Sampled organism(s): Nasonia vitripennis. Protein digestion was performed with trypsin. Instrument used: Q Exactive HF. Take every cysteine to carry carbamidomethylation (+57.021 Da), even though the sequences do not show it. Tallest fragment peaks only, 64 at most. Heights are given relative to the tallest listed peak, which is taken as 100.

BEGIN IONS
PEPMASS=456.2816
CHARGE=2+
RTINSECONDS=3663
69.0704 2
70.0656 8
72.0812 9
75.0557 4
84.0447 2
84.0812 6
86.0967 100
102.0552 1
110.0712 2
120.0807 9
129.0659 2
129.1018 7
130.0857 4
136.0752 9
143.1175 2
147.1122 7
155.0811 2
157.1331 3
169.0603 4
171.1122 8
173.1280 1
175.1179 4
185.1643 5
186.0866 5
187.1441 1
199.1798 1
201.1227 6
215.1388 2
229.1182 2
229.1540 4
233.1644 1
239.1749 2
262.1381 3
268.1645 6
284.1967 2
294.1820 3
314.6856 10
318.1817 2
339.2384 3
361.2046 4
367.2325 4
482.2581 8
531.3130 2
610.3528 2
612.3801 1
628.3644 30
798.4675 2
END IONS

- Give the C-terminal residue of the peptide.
  K, that is, lysine.

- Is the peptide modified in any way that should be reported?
  No.

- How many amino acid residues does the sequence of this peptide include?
  The peptide is 9 residues long.

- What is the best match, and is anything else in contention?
  IGIPGLVDK [near certain]

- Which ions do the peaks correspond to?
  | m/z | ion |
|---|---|
| 147.11 | y1+ |
| 262.14 | y2+ |
| 361.20 | y3+ |
| 531.31 | y5+ |
| 628.36 | y6+ |
| 314.69 | y6++ |
| 798.47 | y8+ |
| 171.11 | b2+ |
| 284.20 | b3+ |
| 129.10 | y1-H2O+ |
| 130.09 | y1-NH3+ |
| 610.35 | y6-H2O+ |
| 143.12 | a2+ |
| 155.08 | internal PG |
| 268.16 | internal GIP |
| 367.23 | internal PGLV |
| 482.26 | internal PGLVD |
| 70.07 | imm P |
| 72.08 | imm V |
| 84.08 | imm K-NH3 |
| 86.10 | imm L/I |

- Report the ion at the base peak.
  Assignment for m/z 86.0967: imm L/I, i.e. the immonium ion of leucine or isoleucine.

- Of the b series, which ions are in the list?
  b2 and b3.

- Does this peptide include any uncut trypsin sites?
  Zero.

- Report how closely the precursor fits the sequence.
  Theoretical m/z = 456.2817, thus error = -0.1 ppm.